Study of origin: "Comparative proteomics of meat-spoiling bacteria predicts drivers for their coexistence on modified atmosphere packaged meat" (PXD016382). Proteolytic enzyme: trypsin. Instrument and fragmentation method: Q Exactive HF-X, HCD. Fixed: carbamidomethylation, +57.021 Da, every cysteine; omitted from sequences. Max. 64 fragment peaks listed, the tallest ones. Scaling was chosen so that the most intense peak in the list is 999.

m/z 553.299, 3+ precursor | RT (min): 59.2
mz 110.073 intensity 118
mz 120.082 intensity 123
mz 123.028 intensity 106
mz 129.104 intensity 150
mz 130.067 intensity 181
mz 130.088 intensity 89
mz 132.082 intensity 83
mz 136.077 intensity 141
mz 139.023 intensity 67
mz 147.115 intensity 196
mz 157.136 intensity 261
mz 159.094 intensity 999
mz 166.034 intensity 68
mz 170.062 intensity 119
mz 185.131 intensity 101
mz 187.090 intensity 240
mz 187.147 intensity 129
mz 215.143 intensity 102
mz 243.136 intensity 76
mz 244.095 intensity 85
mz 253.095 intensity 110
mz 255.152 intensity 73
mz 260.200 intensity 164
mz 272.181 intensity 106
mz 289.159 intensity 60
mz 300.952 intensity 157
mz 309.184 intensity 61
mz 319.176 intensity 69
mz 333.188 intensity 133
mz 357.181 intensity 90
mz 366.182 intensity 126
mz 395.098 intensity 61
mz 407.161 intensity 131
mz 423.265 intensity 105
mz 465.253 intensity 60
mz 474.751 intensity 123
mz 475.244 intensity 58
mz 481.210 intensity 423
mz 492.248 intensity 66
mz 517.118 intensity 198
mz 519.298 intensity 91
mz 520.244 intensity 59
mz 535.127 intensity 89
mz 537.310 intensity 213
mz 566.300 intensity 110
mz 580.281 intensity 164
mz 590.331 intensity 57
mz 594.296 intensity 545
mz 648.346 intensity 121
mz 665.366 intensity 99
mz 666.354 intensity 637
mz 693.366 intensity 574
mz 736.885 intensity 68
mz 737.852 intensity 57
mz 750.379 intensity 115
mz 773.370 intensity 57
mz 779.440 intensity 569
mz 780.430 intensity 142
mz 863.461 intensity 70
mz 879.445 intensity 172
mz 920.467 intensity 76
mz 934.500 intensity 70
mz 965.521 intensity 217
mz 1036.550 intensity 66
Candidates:
* IDHDLVWLENYLK, probability 99%
Backbone bonds with an ion: 10 of 12 | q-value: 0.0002 | Taxon: Carnobacterium maltaromaticum | Observed mass: 1656.875 Da | Order not fixed by the main ion series: I1-H3
Fragment annotation: 110.073 [imm H] | 129.104 [y1-H2O] | 130.088 [y1-NH3] | 136.077 [imm Y] | 147.115 [y1] | 159.094 [imm W] | 215.143 [LE-CO internal] | 243.136 [LE internal] | 244.095 [EN internal] | 253.095 [DH internal] | 260.200 [y2] | 357.181 [LEN internal] | 366.182 [b3] | 407.161 [ENY internal] | 423.265 [y3] | 465.253 [HDLV internal] | 474.751 [y7-NH3^2] | 481.210 [b4] | 519.298 [y4-H2O] | 520.244 [LENY internal] | 537.310 [y4] | 566.300 [a5] | 594.296 [b5] | 648.346 [y5-H2O] | 665.366 [a6] | 666.354 [y5] | 693.366 [b6] | 779.440 [y6] | 879.445 [b7] | 965.521 [y7]